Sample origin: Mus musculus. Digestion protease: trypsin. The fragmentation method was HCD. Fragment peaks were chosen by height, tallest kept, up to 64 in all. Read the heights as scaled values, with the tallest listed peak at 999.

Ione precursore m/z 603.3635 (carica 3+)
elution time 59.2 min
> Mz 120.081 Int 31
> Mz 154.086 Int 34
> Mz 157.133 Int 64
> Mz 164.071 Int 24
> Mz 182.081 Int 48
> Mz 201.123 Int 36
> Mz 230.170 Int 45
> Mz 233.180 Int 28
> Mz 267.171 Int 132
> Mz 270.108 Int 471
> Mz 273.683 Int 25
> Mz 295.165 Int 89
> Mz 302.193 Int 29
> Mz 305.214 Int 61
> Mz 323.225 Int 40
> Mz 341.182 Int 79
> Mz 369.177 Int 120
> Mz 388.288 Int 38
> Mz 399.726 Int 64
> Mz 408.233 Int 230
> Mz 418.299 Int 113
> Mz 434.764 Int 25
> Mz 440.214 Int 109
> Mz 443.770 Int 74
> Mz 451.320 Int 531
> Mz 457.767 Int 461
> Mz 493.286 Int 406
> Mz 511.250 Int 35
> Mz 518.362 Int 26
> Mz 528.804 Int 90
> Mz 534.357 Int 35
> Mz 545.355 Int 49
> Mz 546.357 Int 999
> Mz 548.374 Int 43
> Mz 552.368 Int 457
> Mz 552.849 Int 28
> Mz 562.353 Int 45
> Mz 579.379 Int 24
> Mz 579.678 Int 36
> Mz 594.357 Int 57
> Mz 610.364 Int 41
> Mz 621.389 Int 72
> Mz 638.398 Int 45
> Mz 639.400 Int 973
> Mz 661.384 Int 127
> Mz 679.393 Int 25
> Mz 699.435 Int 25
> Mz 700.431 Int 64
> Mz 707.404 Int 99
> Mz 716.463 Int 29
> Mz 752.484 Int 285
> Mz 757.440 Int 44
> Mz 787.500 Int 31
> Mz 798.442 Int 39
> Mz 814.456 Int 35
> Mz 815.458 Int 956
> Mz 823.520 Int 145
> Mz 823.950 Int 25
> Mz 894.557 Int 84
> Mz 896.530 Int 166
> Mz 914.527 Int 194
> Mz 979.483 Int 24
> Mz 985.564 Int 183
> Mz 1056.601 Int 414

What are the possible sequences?
1. (+304.21)-LQPGDVAAISTK(+304.21): 0.99

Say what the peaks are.
201.123: IS internal, 270.108: PGD internal, 305.214: tag ion, 369.177: PGDV internal, 418.299: b1, 440.214: PGDVA internal, 451.320: y1, 511.250: PGDVAA internal, 518.362: a2, 534.357: y2-H2O, 546.357: b2, 552.368: y2, 621.389: y3-H2O, 639.400: y3, 700.431: b4, 752.484: y4, 815.458: b5, 823.520: y5, 894.557: y6, 914.527: b6, 985.564: b7, 1056.601: b8

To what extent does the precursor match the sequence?
The theoretical value, m/z 603.3640, yields a relative error of -0.8 ppm.